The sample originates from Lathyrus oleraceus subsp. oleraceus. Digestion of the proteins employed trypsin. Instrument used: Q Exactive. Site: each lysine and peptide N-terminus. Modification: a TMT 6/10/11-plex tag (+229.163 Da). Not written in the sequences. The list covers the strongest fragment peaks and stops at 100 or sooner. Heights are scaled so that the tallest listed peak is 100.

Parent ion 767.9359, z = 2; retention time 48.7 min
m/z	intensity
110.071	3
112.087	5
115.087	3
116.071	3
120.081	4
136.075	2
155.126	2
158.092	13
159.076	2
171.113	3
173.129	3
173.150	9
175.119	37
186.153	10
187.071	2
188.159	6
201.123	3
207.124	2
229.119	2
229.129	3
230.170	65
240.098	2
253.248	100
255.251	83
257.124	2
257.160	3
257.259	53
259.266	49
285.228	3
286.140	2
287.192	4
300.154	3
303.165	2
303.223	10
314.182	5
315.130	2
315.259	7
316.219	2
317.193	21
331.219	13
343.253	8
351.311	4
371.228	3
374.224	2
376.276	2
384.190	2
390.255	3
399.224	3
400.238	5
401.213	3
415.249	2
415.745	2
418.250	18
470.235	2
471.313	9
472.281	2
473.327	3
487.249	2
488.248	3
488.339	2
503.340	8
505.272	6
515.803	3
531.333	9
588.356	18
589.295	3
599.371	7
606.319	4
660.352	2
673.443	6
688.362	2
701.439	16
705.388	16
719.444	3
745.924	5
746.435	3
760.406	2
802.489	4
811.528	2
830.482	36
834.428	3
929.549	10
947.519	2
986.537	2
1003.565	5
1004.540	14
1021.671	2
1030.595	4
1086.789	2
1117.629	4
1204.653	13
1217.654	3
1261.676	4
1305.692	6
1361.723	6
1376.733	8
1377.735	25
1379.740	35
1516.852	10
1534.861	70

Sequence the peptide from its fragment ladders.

Precursor record: m/z 767.9359 | charge 2+ | neutral mass 1533.857 Da.

Here is the y series, read from the C-terminus and starting from water plus a proton (19.018):
y1 175.119: +156.101 = R
y(n) 505.272: +330.153 = a gap of unknown composition
y(n) 606.319: +101.047 = T
y(n) 705.388: +99.069 = V
y(n) 834.428: +129.040 = E
y(n) 947.519: +113.091 = L/I
y(n) 1004.540: +57.021 = G
Between the last y ion and the whole peptide (MH+): 530.32 = a gap of unknown composition

With a proton (1.007) as the starting point, the b ladder from the N-terminus reads:
b1 331.219: +330.212 = T with the terminal +229.16
b2 418.250: +87.031 = S
b3 531.333: +113.083 = L/I
b4 588.356: +57.023 = G
b5 701.439: +113.083 = L/I
b6 830.482: +129.043 = E
b7 929.549: +99.067 = V
b8 1030.595: +101.046 = T
b9 1117.629: +87.034 = S
b10 1204.653: +87.024 = S
b11 1261.676: +57.023 = G
Spacing between the final b ion and MH+ minus water: 255.18 = perhaps R + V (order unknown)

From b 1261.676, y 175.119 and the neutral mass: 99.08 = V

The matched peptide reads TSIGLEVTSSGVR and has a calculated mass of 1533.857 Da. The mass differences alone cannot distinguish L from I.

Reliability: very strong, 99%
What each peak is: {"1534.861": "precursor", "230.170": "intact tag", "175.119": "y1", "830.482": "b6", "418.250": "b2", "588.356": "b4", "705.388": "y7", "701.439": "b5", "1004.540": "y10", "331.219": "b1", "158.092": "y1-NH3", "1204.653": "b10", "929.549": "b7", "303.223": "a1", "531.333": "b3", "503.340": "a3", "673.443": "a5", "505.272": "y5", "112.087": "imm(R-NH3)", "400.238": "b2-H2O", "314.182": "y3-NH3", "1117.629": "b9", "1030.595": "b8", "606.319": "y6", "1261.676": "b11", "802.489": "a6", "257.160": "y2-NH3", "300.154": "internal GLE", "589.295": "y6-NH3", "401.213": "y4-NH3", "488.248": "y5-NH3", "834.428": "y8", "371.228": "internal SIGL", "399.224": "internal GLEV", "390.255": "a2", "947.519": "y9", "688.362": "y7-NH3"}